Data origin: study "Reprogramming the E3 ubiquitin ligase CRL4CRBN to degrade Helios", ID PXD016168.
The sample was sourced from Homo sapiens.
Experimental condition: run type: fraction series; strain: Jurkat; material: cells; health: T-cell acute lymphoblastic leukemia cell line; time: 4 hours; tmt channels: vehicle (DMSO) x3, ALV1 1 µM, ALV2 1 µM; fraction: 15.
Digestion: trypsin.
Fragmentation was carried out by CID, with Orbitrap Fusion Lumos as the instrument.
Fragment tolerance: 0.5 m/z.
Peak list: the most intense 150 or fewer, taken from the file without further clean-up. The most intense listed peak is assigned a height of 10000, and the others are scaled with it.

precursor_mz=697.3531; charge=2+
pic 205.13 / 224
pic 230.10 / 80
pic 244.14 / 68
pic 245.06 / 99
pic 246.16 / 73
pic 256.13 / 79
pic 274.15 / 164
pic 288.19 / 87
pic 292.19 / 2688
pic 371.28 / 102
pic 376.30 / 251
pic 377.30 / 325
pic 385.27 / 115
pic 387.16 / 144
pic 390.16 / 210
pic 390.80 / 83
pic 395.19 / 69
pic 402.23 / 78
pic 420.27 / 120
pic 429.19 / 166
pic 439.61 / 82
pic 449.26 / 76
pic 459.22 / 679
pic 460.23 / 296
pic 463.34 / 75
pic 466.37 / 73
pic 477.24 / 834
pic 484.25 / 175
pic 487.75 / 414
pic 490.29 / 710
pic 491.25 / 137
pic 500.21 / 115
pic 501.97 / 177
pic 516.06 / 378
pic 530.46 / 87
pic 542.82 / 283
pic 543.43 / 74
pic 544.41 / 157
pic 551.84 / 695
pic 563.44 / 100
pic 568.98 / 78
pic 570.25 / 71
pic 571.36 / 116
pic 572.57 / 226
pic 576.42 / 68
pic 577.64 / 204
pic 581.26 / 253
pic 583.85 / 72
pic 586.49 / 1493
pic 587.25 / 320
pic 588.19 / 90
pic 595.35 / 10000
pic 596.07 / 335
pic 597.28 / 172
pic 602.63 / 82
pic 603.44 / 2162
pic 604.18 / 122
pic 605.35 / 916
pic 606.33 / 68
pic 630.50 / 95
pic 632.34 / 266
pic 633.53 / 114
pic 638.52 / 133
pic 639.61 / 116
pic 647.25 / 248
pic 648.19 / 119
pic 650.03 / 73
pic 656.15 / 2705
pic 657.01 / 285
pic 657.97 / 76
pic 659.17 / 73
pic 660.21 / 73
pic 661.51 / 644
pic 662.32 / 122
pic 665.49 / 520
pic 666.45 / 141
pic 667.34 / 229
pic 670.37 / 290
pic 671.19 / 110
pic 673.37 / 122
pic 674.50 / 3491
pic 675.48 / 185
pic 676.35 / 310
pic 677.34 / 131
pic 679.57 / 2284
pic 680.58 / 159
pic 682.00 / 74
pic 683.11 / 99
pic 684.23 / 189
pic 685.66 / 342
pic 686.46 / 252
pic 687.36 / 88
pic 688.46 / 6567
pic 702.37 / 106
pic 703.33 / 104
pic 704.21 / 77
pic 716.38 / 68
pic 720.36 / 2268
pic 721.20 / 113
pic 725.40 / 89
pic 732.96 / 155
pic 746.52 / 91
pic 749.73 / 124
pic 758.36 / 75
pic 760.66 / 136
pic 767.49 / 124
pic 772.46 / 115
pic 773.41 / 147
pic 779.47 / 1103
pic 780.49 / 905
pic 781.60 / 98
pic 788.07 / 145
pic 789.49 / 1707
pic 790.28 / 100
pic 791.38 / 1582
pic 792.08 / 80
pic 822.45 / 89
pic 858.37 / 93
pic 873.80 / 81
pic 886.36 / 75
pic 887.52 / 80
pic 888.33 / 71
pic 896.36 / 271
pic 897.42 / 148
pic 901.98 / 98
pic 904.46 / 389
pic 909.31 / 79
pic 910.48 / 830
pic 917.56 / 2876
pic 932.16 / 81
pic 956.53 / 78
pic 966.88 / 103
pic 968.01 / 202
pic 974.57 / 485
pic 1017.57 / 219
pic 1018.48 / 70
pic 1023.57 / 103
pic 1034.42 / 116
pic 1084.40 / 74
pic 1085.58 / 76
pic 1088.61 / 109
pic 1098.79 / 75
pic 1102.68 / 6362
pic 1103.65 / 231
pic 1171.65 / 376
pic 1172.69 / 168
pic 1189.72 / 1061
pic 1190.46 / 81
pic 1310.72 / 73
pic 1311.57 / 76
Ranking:
  [TMT6plex]-M[Oxidation]LLADQGQSW, probability 0.99
Modifications: a TMT 6/10/11-plex tag on the N-terminus and oxidation on M1
Calculated mass: 1392.6910 Da
Precursor mass error: +0.4 ppm
Share of listed intensity explained: 50%
Cleavages seen: 9 of 9
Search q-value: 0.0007
Protein match: Glutathione S-transferase P (GSTP1, P09211)
Position in protein: 20-29
Organism: Homo sapiens
Measured neutral mass: 1392.692 Da
Termini: one end was not made by the enzyme
Assigned peaks: 205.13 -> y1, 292.19 -> y2, 377.30 -> b1, 459.22 -> y4-H2O, 477.24 -> y4, 490.29 -> b2, 491.25 -> b2 M+1, 603.44 -> b3, 605.35 -> y5, 606.33 -> y5 M+1, 674.50 -> b4, 675.48 -> b4 M+1, 688.46 -> precursor-H2O^2, 720.36 -> y6, 721.20 -> y6 M+1, 789.49 -> b5, 791.38 -> y7, 904.46 -> y8, 917.56 -> b6, 974.57 -> b7, 1017.57 -> y9, 1018.48 -> y9 M+1, 1102.68 -> b8, 1103.65 -> b8 M+1, 1171.65 -> b9-H2O, 1172.69 -> b9-H2O M+1, 1189.72 -> b9